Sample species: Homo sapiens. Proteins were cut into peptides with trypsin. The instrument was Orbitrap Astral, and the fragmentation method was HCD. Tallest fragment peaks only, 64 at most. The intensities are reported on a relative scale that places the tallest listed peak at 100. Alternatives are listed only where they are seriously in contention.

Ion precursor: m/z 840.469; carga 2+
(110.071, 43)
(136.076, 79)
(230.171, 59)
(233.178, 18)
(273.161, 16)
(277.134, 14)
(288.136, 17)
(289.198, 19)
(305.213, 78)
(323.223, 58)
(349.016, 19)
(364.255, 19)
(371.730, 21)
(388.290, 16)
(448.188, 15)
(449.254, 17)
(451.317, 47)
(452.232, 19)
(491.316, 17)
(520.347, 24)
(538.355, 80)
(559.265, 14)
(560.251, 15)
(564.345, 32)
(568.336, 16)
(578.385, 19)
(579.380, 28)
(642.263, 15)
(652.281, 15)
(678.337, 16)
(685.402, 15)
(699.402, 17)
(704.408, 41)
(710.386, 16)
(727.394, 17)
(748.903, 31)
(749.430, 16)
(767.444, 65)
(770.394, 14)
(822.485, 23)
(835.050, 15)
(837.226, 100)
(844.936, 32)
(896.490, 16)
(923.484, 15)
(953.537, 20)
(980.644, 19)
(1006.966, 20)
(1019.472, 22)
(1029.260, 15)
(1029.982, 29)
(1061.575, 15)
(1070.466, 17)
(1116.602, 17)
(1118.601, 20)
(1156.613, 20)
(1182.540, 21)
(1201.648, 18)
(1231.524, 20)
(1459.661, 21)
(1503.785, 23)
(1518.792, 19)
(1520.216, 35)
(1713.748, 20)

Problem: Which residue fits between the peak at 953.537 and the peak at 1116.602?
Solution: The gap is 163.065, which matches tyrosine (Y), residue mass 163.063.

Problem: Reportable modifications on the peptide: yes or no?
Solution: Yes, the peptide bears a TMTpro tag on the N-terminus and a TMTpro tag on K10.

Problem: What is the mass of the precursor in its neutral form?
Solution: With 1.00728 as the proton mass, (m/z − 1.00728) × 2 = 1678.923 Da.

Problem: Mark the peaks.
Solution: 451.32: y1 +K[TMTpro] | 579.38: y2 +Q | 767.44: y4 +GM | 953.54: y6 +SV | 1116.60: y7 +Y | 727.39: b4 | 749.43: y4-H2O | 364.26: a1 | 699.40: a4 | 136.08: imm. Y | 305.21: whole tag

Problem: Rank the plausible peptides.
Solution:
* [TMTpro]-SATYSVGMQK[TMTpro] (prob. 0.99)

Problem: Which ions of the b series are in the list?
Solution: b4.

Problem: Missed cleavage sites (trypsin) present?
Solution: Missed cleavages: none.

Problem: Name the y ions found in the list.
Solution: y1, y2, y4, y6 and y7.

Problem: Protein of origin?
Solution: Putative rhophilin-2-like protein RHPN2P1 (RHPN2P1, A8MT19), residues 501 to 510; the same sequence is also encoded elsewhere (other genes: 1).